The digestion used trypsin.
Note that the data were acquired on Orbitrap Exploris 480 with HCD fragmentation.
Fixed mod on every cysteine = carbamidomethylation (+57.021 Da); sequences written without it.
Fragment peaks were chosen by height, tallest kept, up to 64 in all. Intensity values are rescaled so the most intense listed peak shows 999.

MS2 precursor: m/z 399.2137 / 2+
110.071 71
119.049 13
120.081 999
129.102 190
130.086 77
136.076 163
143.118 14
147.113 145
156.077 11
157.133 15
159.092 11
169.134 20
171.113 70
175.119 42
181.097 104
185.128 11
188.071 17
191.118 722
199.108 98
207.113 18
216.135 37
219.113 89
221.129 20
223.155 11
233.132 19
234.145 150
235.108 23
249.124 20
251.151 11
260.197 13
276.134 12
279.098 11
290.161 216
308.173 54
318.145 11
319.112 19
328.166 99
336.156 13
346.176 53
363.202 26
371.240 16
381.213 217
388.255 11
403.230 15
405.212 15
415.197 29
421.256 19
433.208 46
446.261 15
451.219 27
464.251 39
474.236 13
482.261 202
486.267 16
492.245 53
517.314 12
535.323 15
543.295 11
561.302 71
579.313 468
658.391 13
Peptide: AFPTFSK (95%)
Elemental formula: C39H56N8O10
Calculated monoisotopic mass: 796.4119 Da
Precursor error: +1.1 ppm
Explained intensity: 84%
Measured neutral mass: 796.413 Da
Residues the ladder does not order: A1-F2
Marked peaks:
110.071 71 n/a
119.049 13 n/a
120.081 999 immonium F
129.102 190 y(1)-H2O
130.086 77 y(1)-NH3
136.076 163 n/a
143.118 14 n/a
147.113 145 y(1)
156.077 11 n/a
157.133 15 n/a
159.092 11 n/a
169.134 20 n/a
171.113 70 internal PT-CO
175.119 42 n/a
181.097 104 internal PT-H2O
185.128 11 n/a
188.071 17 n/a
191.118 722 a(2)
199.108 98 internal PT
207.113 18 internal FS-CO
216.135 37 y(2)-H2O
219.113 89 b(2)
221.129 20 internal TF-CO
223.155 11 n/a
233.132 19 n/a
234.145 150 y(2)
235.108 23 internal FS
249.124 20 internal TF
251.151 11 n/a
260.197 13 n/a
276.134 12 n/a
279.098 11 n/a
290.161 216 y(5)++
308.173 54 n/a
318.145 11 internal TFS-H2O
319.112 19 n/a
328.166 99 internal FPT-H2O
336.156 13 internal TFS
346.176 53 internal FPT
363.202 26 y(3)-H2O
371.240 16 n/a
381.213 217 y(3)
388.255 11 n/a
403.230 15 n/a
405.212 15 n/a
415.197 29 n/a
421.256 19 n/a
433.208 46 internal PTFS
446.261 15 n/a
451.219 27 n/a
464.251 39 y(4)-H2O
474.236 13 n/a
482.261 202 y(4)
486.267 16 n/a
492.245 53 n/a
517.314 12 n/a
535.323 15 n/a
543.295 11 n/a
561.302 71 y(5)-H2O
579.313 468 y(5)
658.391 13 n/a